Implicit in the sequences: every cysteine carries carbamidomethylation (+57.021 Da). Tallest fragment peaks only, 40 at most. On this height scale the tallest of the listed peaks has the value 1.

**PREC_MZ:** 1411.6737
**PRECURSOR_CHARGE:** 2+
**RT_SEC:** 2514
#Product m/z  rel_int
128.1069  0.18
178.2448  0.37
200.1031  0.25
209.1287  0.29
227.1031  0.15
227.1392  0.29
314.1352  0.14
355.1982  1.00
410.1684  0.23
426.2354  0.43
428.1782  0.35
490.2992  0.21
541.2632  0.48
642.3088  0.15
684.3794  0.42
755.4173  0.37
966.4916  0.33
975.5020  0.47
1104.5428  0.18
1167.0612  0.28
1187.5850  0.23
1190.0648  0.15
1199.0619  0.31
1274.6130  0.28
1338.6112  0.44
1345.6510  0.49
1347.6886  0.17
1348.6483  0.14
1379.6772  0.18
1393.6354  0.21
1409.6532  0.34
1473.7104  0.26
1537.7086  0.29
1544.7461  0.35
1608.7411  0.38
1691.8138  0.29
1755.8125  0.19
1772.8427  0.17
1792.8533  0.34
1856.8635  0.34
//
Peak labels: 128.1069 = a_1, 200.1031 = int AQ, 209.1287 = b_2-H2O, 227.1031 = int PE, 227.1392 = b_2, 314.1352 = int PES, 355.1982 = b_3, 426.2354 = b_4, 428.1782 = int PESN, 490.2992 = y_4, 541.2632 = int PESNI, 642.3088 = int PESNIT, 684.3794 = y_6, 755.4173 = y_7, 966.4916 = b_9, 975.5020 = y_9, 1104.5428 = y_10, 1167.0612 = y_22-CH4SO++, 1187.5850 = y_11-CH4SO, 1190.0648 = y_22-H2O++, 1199.0619 = y_22++, 1274.6130 = y_12-CH4SO, 1338.6112 = y_12, 1345.6510 = y_13-CH4SO, 1379.6772 = p-CH4SO++, 1409.6532 = y_13, 1473.7104 = y_14-CH4SO, 1537.7086 = y_14, 1544.7461 = y_15-CH4SO, 1608.7411 = y_15, 1691.8138 = y_16-CH4SO, 1755.8125 = y_16, 1792.8533 = y_17-CH4SO, 1856.8635 = y_17
Peptide matches:
* [+42.0106]-IAQAPESNITFAQASM[+15.9949]EGYAGHTLTR, 0.80
* something else, 0.20

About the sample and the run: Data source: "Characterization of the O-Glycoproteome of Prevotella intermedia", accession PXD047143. This one is from Prevotella intermedia ATCC 25611 = DSM 20706. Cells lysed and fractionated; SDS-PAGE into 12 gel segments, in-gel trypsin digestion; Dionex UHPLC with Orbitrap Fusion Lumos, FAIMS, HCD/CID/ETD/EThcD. Conditions of this sample: strain: ATCC 25611. Digestion was done with trypsin. Measured on Orbitrap Fusion Lumos.